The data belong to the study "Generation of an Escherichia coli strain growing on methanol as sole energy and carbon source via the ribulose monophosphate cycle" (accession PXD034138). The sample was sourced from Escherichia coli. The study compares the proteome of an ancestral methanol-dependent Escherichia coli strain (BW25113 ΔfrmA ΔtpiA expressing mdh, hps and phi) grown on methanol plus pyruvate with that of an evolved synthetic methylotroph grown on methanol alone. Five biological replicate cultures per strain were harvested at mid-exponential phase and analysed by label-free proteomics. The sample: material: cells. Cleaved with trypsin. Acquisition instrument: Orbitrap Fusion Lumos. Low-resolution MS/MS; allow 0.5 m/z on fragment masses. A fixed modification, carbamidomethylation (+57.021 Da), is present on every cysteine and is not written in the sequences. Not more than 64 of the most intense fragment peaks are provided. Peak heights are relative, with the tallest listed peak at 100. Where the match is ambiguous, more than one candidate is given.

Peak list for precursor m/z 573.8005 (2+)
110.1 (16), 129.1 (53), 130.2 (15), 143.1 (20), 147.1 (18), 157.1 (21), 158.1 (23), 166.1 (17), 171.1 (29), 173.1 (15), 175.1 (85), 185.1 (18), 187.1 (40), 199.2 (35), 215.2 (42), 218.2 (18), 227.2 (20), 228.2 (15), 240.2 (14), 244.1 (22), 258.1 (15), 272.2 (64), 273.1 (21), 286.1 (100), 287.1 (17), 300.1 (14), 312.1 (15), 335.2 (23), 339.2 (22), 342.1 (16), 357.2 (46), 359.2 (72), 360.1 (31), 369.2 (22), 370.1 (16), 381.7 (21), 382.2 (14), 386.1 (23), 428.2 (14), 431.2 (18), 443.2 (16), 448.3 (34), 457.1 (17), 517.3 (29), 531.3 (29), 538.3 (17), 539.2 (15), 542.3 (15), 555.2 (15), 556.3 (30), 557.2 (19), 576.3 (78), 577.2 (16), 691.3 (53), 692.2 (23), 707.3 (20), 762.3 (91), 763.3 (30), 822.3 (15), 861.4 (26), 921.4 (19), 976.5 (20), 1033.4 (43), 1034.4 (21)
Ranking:
  IGDVADKICR	high
Modified residues: only the fixed ones | Elemental formula: C47H83N15O16S | Intensity explained: 48% | Bonds covered: 9 of 9 | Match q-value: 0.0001 | Protein: Phosphate-specific transport system accessory protein PhoU (phoU, P0A9K7) | Position in protein: 102-111 | Neutral mass: 1145.586 Da
Marked peaks: 143.1 = a(2), 157.1 = y(1)-H2O, 158.1 = y(1)-NH3, 171.1 = b(2), 175.1 = y(1), 258.1 = a(3), 286.1 = b(3), 335.2 = y(2), 357.2 = a(4), 381.7 = y(6)^2, 431.2 = y(3)-NH3 or y(7)^2, 448.3 = y(3), 517.3 = y(9)^2, 576.3 = y(4), 577.2 = y(4) isotope, 691.3 = y(5), 692.2 = y(5) isotope, 762.3 = y(6), 763.3 = y(6) isotope, 861.4 = y(7), 976.5 = y(8), 1033.4 = y(9), 1034.4 = y(9) isotope